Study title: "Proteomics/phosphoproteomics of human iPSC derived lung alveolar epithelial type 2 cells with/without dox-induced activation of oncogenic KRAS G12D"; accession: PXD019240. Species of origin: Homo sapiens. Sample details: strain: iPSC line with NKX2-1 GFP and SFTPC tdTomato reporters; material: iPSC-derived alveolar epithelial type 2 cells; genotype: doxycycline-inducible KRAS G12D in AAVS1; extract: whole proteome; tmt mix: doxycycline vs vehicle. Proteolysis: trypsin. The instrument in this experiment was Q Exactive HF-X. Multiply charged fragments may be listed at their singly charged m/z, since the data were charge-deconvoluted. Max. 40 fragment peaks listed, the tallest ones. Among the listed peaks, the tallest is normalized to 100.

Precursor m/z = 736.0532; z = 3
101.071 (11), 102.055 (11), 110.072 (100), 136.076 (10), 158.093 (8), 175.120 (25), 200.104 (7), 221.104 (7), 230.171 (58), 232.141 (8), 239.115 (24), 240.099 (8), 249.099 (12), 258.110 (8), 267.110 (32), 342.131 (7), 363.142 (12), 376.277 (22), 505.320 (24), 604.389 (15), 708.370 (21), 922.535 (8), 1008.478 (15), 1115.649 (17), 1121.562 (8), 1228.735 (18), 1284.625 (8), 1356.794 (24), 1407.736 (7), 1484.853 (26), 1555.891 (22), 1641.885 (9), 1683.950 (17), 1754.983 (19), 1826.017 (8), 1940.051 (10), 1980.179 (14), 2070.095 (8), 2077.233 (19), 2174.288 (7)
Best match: HENAIK[TMT6plex]YLGQDYEQLR (confidence 99%)
Mods: a TMT 6/10/11-plex tag on K6
Monoisotopic mass: 2205.1381 Da
Intensity explained: 61%
Source protein: Calpain-1 catalytic subunit (CAPN1, P07384)
Residues: 31-46
Residues the ladder does not order: H1-E2, G9-D11, Y12-L15
Identified fragments: y1 = 175.12 | y5 = 708.37 | y8 = 1008.48 | y9 = 1121.56 | y10 = 1284.63 | y11 = 1641.89 | y12 = 1754.98 | y13 = 1826.02 | y14 = 1940.05 | b2 = 267.11 | b6 = 922.54 | y1-NH3 = 158.09 | b2-H2O = 249.10 | b3-H2O = 363.14 | a2 = 239.12 | int. EQ-H2O = 240.10 | int. EQ = 258.11 | Q immonium = 101.07 | E immonium = 102.06 | H immonium = 110.07 | Y immonium = 136.08 | tag ion = 230.17